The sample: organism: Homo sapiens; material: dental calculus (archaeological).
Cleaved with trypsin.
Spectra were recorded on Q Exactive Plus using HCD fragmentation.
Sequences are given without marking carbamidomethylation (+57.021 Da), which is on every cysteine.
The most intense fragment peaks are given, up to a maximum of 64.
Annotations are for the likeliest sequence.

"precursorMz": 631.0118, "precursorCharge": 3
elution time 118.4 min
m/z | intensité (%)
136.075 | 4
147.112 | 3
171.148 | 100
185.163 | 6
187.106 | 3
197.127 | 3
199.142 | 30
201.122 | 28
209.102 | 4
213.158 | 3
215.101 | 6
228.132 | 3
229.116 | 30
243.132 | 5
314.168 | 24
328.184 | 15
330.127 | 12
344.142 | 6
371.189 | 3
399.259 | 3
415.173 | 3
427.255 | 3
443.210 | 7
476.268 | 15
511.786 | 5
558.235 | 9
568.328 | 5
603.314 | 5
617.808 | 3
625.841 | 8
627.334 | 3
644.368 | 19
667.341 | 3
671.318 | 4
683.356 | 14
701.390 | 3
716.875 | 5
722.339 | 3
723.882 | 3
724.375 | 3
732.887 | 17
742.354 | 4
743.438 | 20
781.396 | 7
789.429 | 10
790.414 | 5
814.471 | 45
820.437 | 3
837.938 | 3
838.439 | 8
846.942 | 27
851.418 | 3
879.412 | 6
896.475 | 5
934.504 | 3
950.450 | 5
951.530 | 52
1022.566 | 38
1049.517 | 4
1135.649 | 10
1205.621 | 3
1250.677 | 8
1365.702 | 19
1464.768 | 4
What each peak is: 644.368 = y5; 743.438 = y6 +V; 814.471 = y7 +A; 951.530 = y8 +H; 476.268 = y8^2; 1022.566 = y9 +A; 511.786 = y9^2; 1135.649 = y10 +L; 568.328 = y10^2; 1250.677 = y11 +D; 625.841 = y11^2; 1365.702 = y12 +D; 683.356 = y12^2; 1464.768 = y13 +V; 732.887 = y13^2; 789.429 = y14^2 +L; 846.942 = y15^2 +D; 896.475 = y16^2 +V; 199.142 = b2 +VV; 314.168 = b3 +D; 427.255 = b4 +L; 243.132 = y2-H2O; 371.189 = y3-H2O; 934.504 = y8-NH3; 723.882 = y13-H2O^2; 724.375 = y13-NH3^2; 837.938 = y15-H2O^2; 171.148 = a2; 399.259 = a4; 185.163 = internal LV-CO; 187.106 = internal VD-CO; 201.122 = internal DL-CO; 209.102 = internal AH; 213.158 = internal LV; 215.101 = internal VD; 228.132 = internal VQ; 229.116 = internal DL; 328.184 = internal VDL; 330.127 = internal VDD; 344.142 = internal DDL; 443.210 = internal DLVD
Best match: VVDLVDDLAHAVRVQEI
Reliability: 0.99
PTMs: none
Calculated monoisotopic mass: 1890.0211 Da
Precursor mass error: -4.0 ppm
Measured neutral mass: 1890.014 Da
Residues whose order the peaks leave open: R13-I17